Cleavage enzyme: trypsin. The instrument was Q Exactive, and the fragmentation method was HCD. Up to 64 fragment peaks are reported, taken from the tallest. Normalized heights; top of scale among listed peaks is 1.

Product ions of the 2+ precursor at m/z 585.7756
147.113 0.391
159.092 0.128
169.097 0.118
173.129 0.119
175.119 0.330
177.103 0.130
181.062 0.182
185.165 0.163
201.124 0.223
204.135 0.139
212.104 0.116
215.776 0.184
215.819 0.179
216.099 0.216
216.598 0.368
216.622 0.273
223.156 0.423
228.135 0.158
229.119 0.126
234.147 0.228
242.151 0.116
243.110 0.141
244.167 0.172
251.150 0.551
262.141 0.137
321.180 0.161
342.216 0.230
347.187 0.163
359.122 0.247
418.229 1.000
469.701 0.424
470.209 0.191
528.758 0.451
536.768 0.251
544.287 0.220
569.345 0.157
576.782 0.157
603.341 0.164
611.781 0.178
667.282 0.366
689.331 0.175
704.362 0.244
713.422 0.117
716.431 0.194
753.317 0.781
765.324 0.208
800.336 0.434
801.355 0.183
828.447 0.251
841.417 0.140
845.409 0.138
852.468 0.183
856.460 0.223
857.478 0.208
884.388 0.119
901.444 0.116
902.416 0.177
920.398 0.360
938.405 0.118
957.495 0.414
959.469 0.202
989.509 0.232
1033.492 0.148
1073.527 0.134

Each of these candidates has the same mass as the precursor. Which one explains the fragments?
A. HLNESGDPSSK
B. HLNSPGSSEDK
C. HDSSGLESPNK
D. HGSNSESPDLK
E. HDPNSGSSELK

Candidate A, HLNESGDPSSK. The number of matched b and y ions is 8 for A, 5 for B, 2 for C, 2 for D and 2 for E.

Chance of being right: 99%
Labelled peaks:
mz,ion
147.113,y1
223.156,a2
234.147,y2
251.150,b2
321.180,y3
347.187,b3-H2O
418.229,y4
753.317,b7
920.398,y9
1033.492,y10